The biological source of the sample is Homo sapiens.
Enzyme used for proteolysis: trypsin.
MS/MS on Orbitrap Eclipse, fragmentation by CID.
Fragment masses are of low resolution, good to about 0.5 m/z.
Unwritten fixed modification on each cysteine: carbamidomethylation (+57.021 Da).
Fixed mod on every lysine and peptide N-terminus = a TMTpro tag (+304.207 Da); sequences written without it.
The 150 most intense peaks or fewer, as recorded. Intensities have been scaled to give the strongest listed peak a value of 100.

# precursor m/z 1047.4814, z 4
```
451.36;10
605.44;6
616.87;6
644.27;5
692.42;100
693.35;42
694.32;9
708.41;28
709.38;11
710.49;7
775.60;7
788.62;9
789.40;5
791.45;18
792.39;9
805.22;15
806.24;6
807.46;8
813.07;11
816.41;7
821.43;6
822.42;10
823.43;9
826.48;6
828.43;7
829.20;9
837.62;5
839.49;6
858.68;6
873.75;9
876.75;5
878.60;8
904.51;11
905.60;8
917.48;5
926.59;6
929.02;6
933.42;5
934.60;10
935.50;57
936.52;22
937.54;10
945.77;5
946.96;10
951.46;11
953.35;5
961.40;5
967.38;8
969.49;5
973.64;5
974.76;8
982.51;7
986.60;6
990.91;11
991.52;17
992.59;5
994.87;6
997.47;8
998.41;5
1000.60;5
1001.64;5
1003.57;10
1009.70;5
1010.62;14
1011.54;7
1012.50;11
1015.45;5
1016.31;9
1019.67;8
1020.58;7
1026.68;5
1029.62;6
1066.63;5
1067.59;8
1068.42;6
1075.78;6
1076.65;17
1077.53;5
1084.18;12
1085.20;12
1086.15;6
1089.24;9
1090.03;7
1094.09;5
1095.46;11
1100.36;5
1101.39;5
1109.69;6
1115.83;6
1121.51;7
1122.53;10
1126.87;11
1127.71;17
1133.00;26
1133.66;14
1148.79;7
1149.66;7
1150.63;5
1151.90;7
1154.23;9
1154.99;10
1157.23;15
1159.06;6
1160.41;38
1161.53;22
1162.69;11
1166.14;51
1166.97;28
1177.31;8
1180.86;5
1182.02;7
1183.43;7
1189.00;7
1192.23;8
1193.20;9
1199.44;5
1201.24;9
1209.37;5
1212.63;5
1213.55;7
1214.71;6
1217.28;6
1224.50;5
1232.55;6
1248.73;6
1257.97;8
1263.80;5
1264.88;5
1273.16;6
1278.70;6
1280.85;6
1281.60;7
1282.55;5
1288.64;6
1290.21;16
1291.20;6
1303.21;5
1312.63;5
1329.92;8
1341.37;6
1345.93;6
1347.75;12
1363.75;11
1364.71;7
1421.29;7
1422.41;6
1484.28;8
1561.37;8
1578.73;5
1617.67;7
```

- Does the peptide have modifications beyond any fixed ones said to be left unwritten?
  Yes, the following: oxidation on M25.

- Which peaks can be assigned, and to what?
  y6 = 692.42; b5 = 935.50; y21++ = 1160.41; b5 iso1 = 936.52; y7 = 791.45; y24++ = 1290.21; b8 = 1347.75; y8 = 904.51; y25++ = 1363.75; b4 = 822.42; y7 iso1 = 792.39; y8 iso1 = 905.60; y9 = 1067.59; y23++ = 1232.55; y9 iso1 = 1068.42; b5-H2O = 917.48; y11-NH3 = 1312.63

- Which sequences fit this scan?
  {"CVEELPEWNFDGSSTLQSEGSNSDM[Oxidation]YLVPAAMFR": "secure"}

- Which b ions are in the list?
  b4, b5 and b8.

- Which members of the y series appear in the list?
  y6, y7, y8, y9, y21, y23, y24 and y25.

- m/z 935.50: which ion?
  The peak at m/z 935.50 is the ion b5, which here means the first 5 residues (CVEEL), charge 1+.